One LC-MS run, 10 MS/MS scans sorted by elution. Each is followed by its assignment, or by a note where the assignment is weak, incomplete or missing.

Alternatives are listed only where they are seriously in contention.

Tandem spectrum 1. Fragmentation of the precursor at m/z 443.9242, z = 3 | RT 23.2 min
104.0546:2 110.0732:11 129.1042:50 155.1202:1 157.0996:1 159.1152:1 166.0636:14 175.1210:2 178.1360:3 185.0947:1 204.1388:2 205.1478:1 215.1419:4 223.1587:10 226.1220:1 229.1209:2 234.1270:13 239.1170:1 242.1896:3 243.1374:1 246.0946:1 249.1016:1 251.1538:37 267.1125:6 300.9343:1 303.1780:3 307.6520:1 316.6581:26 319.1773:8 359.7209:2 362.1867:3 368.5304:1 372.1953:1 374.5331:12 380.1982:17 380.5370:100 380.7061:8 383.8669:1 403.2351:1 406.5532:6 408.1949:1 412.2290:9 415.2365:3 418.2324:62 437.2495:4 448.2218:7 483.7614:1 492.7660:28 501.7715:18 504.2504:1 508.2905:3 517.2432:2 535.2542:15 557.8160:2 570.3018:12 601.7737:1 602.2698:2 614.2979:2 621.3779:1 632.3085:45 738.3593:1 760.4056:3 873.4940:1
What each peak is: 415.2365 [y4] | 557.8160 [y10 2+]
Top hit: SKVEIETKPNGK (60%)

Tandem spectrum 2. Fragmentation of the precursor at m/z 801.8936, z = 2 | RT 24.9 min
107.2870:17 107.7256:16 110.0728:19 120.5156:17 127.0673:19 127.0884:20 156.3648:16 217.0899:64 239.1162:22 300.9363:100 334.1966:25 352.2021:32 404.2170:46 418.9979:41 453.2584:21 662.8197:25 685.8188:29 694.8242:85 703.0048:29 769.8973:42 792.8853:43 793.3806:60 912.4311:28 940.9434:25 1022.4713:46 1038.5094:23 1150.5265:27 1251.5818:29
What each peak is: 110.0728 [immonium H] | 352.2021 [b3] | 662.8197 [y11-CH4SO 2+] | 685.8188 [y11-H2O 2+] | 694.8242 [y11 2+] | 769.8973 [parent-CH4SO 2+] | 792.8853 [parent-H2O 2+] | 793.3806 [parent-NH3 2+] | 1022.4713 [y8] | 1150.5265 [y9] | 1251.5818 [y10]
Top hit: LTHTQSNQEEM[Oxidation]LR (90%)

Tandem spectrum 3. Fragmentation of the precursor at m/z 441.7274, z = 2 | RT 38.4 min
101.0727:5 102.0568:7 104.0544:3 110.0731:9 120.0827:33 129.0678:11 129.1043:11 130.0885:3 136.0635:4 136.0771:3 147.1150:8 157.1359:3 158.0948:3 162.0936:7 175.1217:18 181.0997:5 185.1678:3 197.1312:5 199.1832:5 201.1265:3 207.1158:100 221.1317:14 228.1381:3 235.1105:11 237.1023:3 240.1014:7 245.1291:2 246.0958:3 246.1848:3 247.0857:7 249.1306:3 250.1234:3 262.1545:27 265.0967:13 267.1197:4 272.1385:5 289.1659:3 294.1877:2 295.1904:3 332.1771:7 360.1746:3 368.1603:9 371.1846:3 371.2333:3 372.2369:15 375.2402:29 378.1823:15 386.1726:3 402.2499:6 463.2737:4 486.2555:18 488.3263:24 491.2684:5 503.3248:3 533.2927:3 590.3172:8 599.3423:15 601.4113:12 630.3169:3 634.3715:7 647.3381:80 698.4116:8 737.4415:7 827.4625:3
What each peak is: no assignments
Top hit: no confident match

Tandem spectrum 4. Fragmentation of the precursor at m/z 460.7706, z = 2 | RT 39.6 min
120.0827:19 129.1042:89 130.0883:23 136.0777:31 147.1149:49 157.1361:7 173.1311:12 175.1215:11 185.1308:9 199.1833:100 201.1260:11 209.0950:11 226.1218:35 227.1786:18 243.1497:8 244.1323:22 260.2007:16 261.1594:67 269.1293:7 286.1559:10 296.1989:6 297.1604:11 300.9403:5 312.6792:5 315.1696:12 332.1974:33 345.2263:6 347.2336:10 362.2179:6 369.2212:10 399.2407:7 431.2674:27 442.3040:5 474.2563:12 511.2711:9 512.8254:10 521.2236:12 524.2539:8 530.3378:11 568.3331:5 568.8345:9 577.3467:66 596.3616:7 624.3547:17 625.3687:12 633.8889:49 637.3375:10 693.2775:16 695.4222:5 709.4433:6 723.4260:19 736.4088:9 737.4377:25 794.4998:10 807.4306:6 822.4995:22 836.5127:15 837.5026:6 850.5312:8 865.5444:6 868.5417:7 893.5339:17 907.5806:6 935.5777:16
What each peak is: 136.0777 [immonium Y] | 157.1361 [a2] | 175.1215 [y1] | 185.1308 [b2] | 524.2539 [y4] | 637.3375 [y5] | 736.4088 [y6]
Top hit: IAVIYEGR (90%)

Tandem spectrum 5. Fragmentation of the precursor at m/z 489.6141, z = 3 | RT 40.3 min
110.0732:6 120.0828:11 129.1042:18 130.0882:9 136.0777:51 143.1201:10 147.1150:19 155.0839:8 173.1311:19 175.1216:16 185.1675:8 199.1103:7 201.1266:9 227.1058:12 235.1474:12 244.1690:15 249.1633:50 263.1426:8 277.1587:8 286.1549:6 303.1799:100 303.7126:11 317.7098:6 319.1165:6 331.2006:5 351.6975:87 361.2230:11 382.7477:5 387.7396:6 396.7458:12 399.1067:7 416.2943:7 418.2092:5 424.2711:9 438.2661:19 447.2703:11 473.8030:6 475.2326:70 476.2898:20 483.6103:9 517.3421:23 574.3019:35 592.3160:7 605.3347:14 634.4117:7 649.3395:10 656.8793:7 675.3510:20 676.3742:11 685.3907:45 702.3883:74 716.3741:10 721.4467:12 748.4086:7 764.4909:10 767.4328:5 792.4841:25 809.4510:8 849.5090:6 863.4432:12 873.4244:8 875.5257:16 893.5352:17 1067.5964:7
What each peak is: 120.0828 [immonium F] | 136.0777 [immonium Y] | 175.1216 [y1] | 286.1549 [y2-NH3] | 303.1799 [y2] | 418.2092 [y3] | 438.2661 [b7-H2O 2+] | 447.2703 [b7 2+] | 475.2326 [y4] | 483.6103 [parent-H2O 3+] | 574.3019 [y5] | 605.3347 [y10 2+] | 875.5257 [b7-H2O] | 893.5352 [b7]
Top hit: KELVIFYVGDQR (90%)

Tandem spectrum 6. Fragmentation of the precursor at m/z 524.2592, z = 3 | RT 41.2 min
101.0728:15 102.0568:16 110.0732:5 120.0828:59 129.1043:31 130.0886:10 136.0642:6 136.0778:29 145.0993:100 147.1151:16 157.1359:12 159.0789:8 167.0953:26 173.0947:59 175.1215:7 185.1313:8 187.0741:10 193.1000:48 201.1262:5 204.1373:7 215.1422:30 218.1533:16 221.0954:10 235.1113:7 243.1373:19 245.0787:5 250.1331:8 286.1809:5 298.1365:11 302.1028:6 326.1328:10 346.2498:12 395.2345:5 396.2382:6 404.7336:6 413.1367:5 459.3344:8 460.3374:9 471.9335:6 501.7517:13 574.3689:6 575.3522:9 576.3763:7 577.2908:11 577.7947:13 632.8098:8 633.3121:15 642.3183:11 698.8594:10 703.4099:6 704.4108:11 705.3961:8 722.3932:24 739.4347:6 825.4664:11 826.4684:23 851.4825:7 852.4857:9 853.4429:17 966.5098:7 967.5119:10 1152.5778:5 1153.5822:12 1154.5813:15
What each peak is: no assignments
Top hit: unknown

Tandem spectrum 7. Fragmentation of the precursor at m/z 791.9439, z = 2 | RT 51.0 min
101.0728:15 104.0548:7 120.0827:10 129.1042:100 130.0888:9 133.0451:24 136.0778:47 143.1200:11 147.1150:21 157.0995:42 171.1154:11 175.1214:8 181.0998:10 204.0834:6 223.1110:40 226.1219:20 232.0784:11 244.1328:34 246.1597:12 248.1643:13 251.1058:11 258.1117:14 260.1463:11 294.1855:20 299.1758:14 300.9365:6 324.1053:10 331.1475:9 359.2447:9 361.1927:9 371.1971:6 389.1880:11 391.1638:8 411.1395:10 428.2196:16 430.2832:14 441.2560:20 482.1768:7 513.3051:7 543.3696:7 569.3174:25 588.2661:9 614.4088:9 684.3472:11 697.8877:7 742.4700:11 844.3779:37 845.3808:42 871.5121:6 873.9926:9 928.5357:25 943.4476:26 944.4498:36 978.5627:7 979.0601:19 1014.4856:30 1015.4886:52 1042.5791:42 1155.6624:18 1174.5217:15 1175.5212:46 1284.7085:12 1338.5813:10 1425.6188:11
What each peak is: 101.0728 [immonium Q] | 143.1200 [a2] | 171.1154 [b2] | 175.1214 [y1] | 246.1597 [y2] | 299.1758 [b3] | 359.2447 [y3] | 371.1971 [int LQE] | 428.2196 [b4] | 430.2832 [y4] | 543.3696 [y5] | 614.4088 [y6] | 697.8877 [y13-H2O 2+] | 742.4700 [y7] | 871.5121 [y8] | 928.5357 [y9] | 1042.5791 [y10] | 1155.6624 [y11] | 1284.7085 [y12]
Top hit: GLQELNGEQALALAR (99%)
Looks chimeric with: GVSYC[Carbamidomethyl]AVC[Carbamidomethyl]DGAFFK [z=2] - 147.1150 [y1] | 157.0995 [b2] | 244.1328 [b3] | 294.1855 [y2] | 441.2560 [y3] | 569.3174 [y5] | 684.3472 [y6] | 844.3779 [y7] | 943.4476 [y8] | 1014.4856 [y9] | 1174.5217 [y10]

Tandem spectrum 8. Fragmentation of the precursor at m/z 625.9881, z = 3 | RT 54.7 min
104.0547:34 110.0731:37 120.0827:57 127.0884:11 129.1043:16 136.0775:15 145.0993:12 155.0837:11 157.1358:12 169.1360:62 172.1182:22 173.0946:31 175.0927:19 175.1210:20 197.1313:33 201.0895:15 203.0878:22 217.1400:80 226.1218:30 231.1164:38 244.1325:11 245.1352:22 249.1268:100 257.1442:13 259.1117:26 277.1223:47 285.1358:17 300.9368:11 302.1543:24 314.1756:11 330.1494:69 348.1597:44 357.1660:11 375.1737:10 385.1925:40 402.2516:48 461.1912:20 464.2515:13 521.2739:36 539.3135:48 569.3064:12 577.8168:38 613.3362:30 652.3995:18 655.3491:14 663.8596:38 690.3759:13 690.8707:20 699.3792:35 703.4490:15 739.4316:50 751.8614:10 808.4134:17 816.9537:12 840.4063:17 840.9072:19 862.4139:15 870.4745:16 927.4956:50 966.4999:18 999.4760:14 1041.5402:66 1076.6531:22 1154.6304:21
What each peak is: 104.0547 [immonium M] | 110.0731 [immonium H] | 120.0827 [immonium F] | 145.0993 [int AT-CO] | 155.0837 [int AT-H2O] | 173.0946 [int AT] | 175.0927 [int AM-CO] | 175.1210 [y1] | 203.0878 [int AM] | 226.1218 [int ATA-H2O] | 244.1325 [int ATA] | 249.1268 [a2] | 259.1117 [b2-H2O] | 277.1223 [b2] | 330.1494 [b3-H2O] | 348.1597 [b3] | 375.1737 [int AMAT] | 402.2516 [y4] | 461.1912 [b4-H2O] | 464.2515 [y9 2+] | 521.2739 [y10 2+] | 539.3135 [y5] | 569.3064 [y11-NH3 2+] | 577.8168 [y11 2+] | 613.3362 [y12 2+] | 652.3995 [y6] | 655.3491 [y13-NH3 2+] | 663.8596 [y13 2+] | 690.3759 [y14-H2O 2+] | 690.8707 [y14-NH3 2+] | 699.3792 [y14 2+] | 739.4316 [y7] | 870.4745 [y8] | 927.4956 [y9] | 1041.5402 [y10] | 1154.6304 [y11]
Top hit: EFAMATALNGMSLHGGLR (99%)

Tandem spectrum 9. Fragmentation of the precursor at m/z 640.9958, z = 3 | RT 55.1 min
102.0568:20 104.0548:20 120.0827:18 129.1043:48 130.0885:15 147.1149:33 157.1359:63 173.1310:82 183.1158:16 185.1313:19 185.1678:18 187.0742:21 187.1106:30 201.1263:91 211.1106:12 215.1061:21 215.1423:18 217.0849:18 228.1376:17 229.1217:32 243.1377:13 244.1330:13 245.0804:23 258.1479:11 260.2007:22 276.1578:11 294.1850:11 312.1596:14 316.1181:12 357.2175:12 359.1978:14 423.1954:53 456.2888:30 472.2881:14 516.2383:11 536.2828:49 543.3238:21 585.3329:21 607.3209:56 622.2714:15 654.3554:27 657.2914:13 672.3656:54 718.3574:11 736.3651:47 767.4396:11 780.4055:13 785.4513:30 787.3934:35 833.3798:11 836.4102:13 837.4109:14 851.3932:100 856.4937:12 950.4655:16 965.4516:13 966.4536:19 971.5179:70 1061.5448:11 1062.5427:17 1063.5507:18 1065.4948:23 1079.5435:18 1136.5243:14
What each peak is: 102.0568 [immonium E] | 104.0548 [immonium M] | 129.1043 [y1-H2O] | 130.0885 [y1-NH3] | 147.1149 [y1] | 157.1359 [int IA-CO] | 173.1310 [int SI-CO] | 183.1158 [int SI-H2O] | 185.1313 [int IA] | 187.0742 [int AD] | 187.1106 [int DV-CO] | 201.1263 [int SI] | 211.1106 [int VE-H2O] | 215.1061 [int DV] | 217.0849 [int ES] | 229.1217 [int VE] | 244.1330 [b2] | 245.0804 [int DE] | 258.1479 [y2-H2O] | 276.1578 [y2] | 316.1181 [int DEA] | 357.2175 [b3] | 359.1978 [y3-CH4SO] | 423.1954 [y3] | 456.2888 [b4] | 536.2828 [y4] | 543.3238 [y5-CH4SO] | 585.3329 [b5] | 607.3209 [y5] | 654.3554 [b6-H2O] | 672.3656 [b6] | 718.3574 [y6-H2O] | 736.3651 [y6] | 767.4396 [b7-H2O] | 785.4513 [b7] | 787.3934 [y7-CH4SO] | 833.3798 [y7-H2O] | 851.3932 [y7] | 856.4937 [b8] | 950.4655 [y8] | 971.5179 [b9] | 1065.4948 [y9] | 1136.5243 [y10]
Top hit: DKLVESIADVDEAIM[Oxidation]EK (99%)

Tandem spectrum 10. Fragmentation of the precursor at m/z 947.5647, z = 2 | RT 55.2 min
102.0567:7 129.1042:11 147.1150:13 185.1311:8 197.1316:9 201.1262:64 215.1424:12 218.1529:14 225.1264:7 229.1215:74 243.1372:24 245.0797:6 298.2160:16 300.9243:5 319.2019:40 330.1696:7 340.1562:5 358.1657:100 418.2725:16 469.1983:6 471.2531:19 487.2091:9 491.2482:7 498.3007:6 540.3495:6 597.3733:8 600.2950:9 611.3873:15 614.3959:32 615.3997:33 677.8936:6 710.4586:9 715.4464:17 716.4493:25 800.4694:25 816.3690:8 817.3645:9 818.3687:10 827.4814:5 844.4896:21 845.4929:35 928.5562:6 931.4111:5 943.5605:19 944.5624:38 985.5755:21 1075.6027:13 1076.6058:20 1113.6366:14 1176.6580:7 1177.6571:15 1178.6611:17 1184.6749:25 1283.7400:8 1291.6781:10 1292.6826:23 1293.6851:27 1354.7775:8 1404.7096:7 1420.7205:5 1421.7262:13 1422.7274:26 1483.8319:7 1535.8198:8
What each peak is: 102.0567 [immonium E] | 185.1311 [b2] | 298.2160 [b3] | 491.2482 [y4] | 540.3495 [b5] | 611.3873 [b6] | 677.8936 [y13 2+] | 710.4586 [b7] | 800.4694 [y7] | 928.5562 [y8] | 985.5755 [y9] | 1113.6366 [y10] | 1184.6749 [y11] | 1283.7400 [y12] | 1354.7775 [y13] | 1483.8319 [y14]
Top hit: ALLLEAVAQGKPVLGVC[Carbamidomethyl]R (90%)

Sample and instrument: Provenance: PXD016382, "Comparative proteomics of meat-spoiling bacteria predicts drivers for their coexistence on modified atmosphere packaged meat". The protein sample was treated with trypsin for digestion. Data were collected with HCD fragmentation on Q Exactive HF-X.